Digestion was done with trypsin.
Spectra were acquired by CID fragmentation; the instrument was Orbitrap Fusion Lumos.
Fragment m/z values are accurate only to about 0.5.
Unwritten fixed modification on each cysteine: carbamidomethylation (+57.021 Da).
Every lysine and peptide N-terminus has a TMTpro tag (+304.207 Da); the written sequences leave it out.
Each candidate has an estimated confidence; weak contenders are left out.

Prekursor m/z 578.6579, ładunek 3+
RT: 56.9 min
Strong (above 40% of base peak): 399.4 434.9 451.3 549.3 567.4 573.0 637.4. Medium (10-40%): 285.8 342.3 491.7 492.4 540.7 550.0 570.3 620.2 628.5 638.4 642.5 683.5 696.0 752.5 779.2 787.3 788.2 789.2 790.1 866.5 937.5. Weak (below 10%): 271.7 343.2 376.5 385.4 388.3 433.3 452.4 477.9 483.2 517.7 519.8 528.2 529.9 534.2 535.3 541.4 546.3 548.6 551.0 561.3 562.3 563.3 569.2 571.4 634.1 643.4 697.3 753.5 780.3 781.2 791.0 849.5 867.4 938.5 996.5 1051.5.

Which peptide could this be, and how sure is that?
AGHLNANDWK 0.99

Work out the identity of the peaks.
451.3 is y1, 637.4 is y2, 752.5 is y3, 866.5 is y4, 937.5 is y5, 1051.5 is y6, 570.3 is b3, 285.8 is b3(2+), 683.5 is b4, 342.3 is b4(2+), 399.4 is b5(2+), 491.7 is b7(2+), 549.3 is b8(2+), 849.5 is y4-NH3, 434.9 is b6(2+) or y8(3+), 642.5 is b9(2+) or y8-H2O(2+), 573.0 is parent-H2O(3+), 452.4 is y1+i, 571.4 is b3+i, 638.4 is y2+i, 753.5 is y3+i, 867.4 is y4+i, 938.5 is y5+i

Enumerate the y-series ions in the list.
y1, y2, y3, y4, y5 and y6.

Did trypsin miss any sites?
Zero missed sites.

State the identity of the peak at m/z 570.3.
m/z 570.3 is due to b3, that is, the first 3 residues (AGH), charge 1+.

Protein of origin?
Proprotein convertase subtilisin/kexin type 5 (Pcsk5, P41413), residues 423 to 432.